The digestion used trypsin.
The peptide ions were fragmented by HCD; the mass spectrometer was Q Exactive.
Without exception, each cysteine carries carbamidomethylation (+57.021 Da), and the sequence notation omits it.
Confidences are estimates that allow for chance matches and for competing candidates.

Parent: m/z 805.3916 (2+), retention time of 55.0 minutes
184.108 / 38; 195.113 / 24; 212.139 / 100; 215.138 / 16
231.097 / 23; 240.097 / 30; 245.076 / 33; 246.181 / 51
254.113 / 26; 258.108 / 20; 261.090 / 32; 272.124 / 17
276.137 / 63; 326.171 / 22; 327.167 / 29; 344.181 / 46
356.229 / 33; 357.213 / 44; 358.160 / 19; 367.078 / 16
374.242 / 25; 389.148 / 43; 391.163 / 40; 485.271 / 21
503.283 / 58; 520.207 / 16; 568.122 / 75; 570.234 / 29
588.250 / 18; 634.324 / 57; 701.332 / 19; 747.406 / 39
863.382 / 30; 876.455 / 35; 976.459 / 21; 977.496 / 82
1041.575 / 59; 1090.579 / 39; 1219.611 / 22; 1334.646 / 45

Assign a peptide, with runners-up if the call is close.
M[Oxidation]KDELTELMEQVK
Estimated confidence: 99%

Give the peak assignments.
mz,ion
212.139,b2-CH4SO
215.138,int LT
231.097,int TE
240.097,int EQ-H2O
245.076,int DE
246.181,y2
258.108,int EQ
261.090,int ME
276.137,b2
326.171,int ELT-H2O
327.167,b3-CH4SO
344.181,int ELT
356.229,y3-H2O
357.213,y3-NH3
358.160,int DEL
374.242,y3
389.148,int MEQ
391.163,b3
485.271,y4-H2O
503.283,y4
520.207,b4
634.324,y5
747.406,y6
863.382,b7
876.455,y7
976.459,b8
977.496,y8
1090.579,y9
1219.611,y10
1334.646,y11